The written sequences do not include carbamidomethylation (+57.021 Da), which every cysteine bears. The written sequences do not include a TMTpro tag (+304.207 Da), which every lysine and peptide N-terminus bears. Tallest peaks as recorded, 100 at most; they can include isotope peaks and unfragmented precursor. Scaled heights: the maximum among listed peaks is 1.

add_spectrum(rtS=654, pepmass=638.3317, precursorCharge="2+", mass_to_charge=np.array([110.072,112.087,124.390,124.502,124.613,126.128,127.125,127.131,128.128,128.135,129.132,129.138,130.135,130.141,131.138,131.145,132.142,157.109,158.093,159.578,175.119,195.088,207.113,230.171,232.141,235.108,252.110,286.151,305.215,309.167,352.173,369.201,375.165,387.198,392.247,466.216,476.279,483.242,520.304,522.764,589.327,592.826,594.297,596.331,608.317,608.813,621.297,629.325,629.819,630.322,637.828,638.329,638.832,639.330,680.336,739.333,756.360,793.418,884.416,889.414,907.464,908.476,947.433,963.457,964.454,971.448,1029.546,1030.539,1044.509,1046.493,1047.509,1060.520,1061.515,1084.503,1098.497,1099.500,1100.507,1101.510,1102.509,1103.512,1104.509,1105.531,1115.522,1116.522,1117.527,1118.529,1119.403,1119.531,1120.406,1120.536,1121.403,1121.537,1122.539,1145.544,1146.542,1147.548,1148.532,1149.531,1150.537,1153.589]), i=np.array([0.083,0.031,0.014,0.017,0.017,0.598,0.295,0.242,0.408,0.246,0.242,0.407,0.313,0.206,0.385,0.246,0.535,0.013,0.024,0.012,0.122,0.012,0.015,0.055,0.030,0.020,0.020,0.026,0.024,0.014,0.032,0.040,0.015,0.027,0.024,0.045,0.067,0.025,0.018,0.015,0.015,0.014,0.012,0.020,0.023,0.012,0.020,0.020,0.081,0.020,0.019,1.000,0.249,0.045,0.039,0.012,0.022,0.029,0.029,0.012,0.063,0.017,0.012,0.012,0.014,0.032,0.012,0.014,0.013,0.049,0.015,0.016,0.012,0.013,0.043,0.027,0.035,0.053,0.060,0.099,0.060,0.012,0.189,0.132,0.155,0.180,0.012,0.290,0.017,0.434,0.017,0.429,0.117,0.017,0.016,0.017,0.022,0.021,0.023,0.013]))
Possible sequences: {"SQCINHGR": "confident, 99%"}
Modified residues: only the fixed ones; Chemical formula: C45[13C]7H87N17[15N]2O16S; Precursor mass error: +1.1 ppm; Bond coverage: 7 of 7; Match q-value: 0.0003; Residues the ladder does not order: none
Fragment matches: 110.072 [imm H], 112.087 [imm R-NH3], 126.128 [reporter], 127.125 [reporter], 127.131 [reporter], 128.128 [reporter], 128.135 [reporter], 129.132 [reporter], 129.138 [reporter], 130.135 [reporter], 130.141 [reporter], 131.138 [reporter], 131.145 [reporter], 132.142 [reporter], 157.109 [y1-H2O], 158.093 [y1-NH3], 175.119 [y1], 232.141 [y2], 305.215 [intact tag], 352.173 [y3-NH3], 369.201 [y3], 392.247 [b1], 466.216 [y4-NH3], 483.242 [y4], 520.304 [b2], 522.764 [b6++], 596.331 [y5], 629.325 [precursor-H2O++], 629.819 [precursor-NH3++], 630.322 [precursor-NH3++ isotope], 638.329 [precursor++], 638.832 [precursor++ isotope], 639.330 [precursor++ 2nd isotope], 680.336 [b3], 739.333 [y6-NH3], 756.360 [y6], 793.418 [b4], 884.416 [y7], 907.464 [b5]

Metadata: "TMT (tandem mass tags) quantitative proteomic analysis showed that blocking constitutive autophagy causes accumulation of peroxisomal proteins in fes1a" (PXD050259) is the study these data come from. Organism(s): Arabidopsis thaliana. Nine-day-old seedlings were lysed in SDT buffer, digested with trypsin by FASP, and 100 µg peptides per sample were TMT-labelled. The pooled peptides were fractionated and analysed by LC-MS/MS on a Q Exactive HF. Conditions of this sample: material: seedlings; medium: MS solid medium. Digest: trypsin. Measured on Q Exactive HF (HCD).